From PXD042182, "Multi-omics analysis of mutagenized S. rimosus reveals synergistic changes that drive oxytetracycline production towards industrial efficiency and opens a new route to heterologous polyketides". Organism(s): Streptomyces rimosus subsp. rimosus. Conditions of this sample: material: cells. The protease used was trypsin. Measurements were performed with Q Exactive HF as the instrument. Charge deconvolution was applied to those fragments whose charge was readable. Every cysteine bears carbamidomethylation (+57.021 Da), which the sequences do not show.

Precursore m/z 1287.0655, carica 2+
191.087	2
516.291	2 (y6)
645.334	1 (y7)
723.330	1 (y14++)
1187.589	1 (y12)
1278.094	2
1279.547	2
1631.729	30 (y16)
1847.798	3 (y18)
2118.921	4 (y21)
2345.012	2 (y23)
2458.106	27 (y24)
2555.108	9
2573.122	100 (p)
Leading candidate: DLPEAAETDGEEEAGEREEAAGAAR, highly likely, 90%
Precursor error: +0.1 ppm
Bonds covered: 9 of 24
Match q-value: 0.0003
Organism: Streptomyces rimosus
Measured neutral mass: 2572.116 Da